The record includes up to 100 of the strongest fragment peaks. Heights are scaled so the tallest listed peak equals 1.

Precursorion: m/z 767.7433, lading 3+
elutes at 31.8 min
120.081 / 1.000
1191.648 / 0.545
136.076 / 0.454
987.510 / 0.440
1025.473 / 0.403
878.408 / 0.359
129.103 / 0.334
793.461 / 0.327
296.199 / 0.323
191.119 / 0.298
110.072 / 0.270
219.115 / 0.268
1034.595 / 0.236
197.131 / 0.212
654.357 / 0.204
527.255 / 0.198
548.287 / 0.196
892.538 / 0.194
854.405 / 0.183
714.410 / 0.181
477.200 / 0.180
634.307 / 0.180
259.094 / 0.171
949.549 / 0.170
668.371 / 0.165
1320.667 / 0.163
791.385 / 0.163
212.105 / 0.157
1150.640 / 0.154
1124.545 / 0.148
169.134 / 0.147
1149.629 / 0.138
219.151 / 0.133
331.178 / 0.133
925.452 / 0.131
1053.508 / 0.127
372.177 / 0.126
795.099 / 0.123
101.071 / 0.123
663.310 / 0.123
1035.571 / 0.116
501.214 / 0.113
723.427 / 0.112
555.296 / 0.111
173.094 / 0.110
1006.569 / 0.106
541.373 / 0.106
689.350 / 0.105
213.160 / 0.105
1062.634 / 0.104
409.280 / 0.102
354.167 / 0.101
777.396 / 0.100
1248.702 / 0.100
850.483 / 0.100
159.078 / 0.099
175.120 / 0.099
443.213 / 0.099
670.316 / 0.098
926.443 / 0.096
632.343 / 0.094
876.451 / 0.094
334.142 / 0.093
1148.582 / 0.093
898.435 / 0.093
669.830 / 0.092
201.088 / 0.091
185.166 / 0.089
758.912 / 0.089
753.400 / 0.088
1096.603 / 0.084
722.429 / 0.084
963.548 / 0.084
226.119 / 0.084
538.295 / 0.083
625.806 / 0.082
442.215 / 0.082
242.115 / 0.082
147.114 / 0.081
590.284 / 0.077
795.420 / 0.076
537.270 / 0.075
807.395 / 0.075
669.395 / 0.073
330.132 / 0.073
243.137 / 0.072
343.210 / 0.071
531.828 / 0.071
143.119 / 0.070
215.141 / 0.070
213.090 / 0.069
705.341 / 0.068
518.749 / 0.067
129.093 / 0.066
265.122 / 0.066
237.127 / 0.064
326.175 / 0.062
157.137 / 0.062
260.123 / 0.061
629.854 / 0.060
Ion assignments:
101.071	imm. Q
120.081	imm. F
129.103	y1-H2O
147.114	y1
173.094	a2
201.088	b2
518.749	b11-NH3^2
527.255	b11^2
634.307	b13^2
669.830	b14^2
705.341	b15^2
722.429	y6
793.461	y7
854.405	b9
892.538	y8
898.435	b19-H2O^2
925.452	b10
963.548	y9
1034.595	y10
1053.508	b11
1149.629	y11
1150.640	y11 iso1
1248.702	y12
Ranked matches:
1) AEGNPKDAAAQVDAAVASFVNKK | probable, 90%
Calculated monoisotopic mass: 2300.1761 Da; Error: +13.9 ppm; Explained intensity: 28%; Backbone bonds with an ion: 11 of 22; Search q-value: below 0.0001; Protein: Tetratricopeptide repeat (DEACI_0240, A0A8S0WKU4); Residues: 74-96; Measured neutral mass: 2300.208 Da
Likely co-fragmented peptide: FAEEIVPVVIPQKKGDPVVFSQDEFPR (4+, m/z 768.42): y1 175.120, b2 219.115, b4 477.200, y4 548.287, b5 590.284, y5 663.310, y7 878.408, y8 1025.473, y9 1124.545, y11 1320.667

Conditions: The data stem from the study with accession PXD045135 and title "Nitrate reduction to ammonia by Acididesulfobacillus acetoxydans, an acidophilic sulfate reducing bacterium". The sample comes from Acididesulfobacillus acetoxydans. The sample: strain: DSM 29876; material: cells; medium: anoxic basal medium with glycerol and yeast extract; time: mid-exponential phase; treatment: nitrate as electron acceptor (20 mM nitrate). Proteins were proteolysed with trypsin. MS/MS on Orbitrap Exploris 480, fragmentation by HCD.